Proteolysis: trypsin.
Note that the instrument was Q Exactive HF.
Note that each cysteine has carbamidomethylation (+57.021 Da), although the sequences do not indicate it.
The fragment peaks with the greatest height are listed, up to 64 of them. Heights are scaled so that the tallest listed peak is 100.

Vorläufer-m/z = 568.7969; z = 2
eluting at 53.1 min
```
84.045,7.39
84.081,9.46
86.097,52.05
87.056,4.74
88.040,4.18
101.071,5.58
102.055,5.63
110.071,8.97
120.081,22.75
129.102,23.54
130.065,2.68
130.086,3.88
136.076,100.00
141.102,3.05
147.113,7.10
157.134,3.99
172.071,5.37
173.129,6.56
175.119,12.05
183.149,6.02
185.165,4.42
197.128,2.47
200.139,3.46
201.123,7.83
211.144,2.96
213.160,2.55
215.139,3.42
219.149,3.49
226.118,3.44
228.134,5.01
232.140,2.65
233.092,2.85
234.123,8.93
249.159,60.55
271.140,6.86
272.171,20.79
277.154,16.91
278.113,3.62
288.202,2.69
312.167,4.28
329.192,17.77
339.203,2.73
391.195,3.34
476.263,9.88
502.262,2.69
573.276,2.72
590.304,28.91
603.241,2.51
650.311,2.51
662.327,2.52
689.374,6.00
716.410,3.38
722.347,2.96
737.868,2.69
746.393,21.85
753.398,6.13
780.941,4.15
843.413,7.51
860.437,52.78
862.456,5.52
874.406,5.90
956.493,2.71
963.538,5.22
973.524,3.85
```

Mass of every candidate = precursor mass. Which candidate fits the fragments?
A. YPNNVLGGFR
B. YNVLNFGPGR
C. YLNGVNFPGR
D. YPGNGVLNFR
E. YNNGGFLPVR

Result: C, YLNGVNFPGR.

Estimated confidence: confident, 99%
Ion assignments: 86.10: imm. L/I; 87.06: imm. N; 120.08: imm. F; 136.08: imm. Y; 172.07: NG internal; 175.12: y1; 200.14: LN-CO internal; 228.13: LN internal; 232.14: y2; 249.16: a2; 271.14: NGV internal; 277.15: b2; 312.17: y3-NH3; 329.19: y3; 391.20: b3; 476.26: y4; 573.28: y5-NH3; 590.30: y5; 689.37: y6; 746.39: y7; 843.41: y8-NH3; 860.44: y8; 956.49: y9-NH3; 973.52: y9